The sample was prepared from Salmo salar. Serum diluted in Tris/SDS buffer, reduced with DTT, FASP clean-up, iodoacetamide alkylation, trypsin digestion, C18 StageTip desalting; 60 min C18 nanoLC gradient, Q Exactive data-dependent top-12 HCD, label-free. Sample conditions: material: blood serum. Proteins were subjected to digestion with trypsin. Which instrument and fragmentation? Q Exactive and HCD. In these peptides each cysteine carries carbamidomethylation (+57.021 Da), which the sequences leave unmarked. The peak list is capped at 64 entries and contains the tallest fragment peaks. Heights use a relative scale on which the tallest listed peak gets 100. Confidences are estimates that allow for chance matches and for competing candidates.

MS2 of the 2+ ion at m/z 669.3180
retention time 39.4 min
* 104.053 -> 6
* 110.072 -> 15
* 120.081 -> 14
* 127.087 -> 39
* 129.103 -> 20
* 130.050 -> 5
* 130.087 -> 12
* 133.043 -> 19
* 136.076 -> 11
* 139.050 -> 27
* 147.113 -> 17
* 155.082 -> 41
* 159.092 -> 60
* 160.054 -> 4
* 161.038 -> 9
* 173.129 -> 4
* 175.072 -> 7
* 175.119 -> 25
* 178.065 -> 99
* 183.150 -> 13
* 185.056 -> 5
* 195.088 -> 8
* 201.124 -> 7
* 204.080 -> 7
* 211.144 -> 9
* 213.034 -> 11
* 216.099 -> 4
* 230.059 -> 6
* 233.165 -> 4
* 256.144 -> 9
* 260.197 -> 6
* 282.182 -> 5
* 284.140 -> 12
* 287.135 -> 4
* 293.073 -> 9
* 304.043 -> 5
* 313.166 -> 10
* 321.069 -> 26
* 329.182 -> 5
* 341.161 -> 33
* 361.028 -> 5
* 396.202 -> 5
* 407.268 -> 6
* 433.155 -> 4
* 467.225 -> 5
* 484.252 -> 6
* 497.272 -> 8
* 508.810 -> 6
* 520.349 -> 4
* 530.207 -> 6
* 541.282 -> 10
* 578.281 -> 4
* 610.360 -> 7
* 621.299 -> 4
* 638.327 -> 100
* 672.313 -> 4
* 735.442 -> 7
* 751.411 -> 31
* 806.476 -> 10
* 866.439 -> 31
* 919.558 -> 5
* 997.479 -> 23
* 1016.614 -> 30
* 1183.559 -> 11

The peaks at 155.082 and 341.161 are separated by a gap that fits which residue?
The interval measures 186.079 and matches tryptophan (W), residue mass 186.079.

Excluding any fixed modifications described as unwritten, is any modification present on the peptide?
No, nothing to report.

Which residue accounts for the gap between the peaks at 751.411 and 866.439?
The gap equals 115.028 and corresponds to aspartate (D), which has a residue mass of 115.027.

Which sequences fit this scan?
GPWMDLPGPPDR, probability 99%

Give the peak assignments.
y_6 638.327, imm(W) 159.092, b_2 155.082, a_2 127.087, b_3 341.161, y_7 751.411, y_8 866.439, y_1 175.119, y_9 997.479, int(LP-CO) 183.150, int(PW) 284.140, y_10 1183.559, a_3 313.166, int(LP) 211.144, int(PW-CO) 256.144, int(PWMD) 530.207, y_4 484.252, imm(M) 104.053, y_4-NH3 467.225, y_6-NH3 621.299, int(WMD) 433.155
Likely also present: CCPLASQIFLK (2+, m/z 668.84): y_1 147.113, y_2 260.197, b_2 321.069, y_3 407.268, y_4 520.349, y_6 735.442, y_7 806.476, y_8 919.558, y_9 1016.614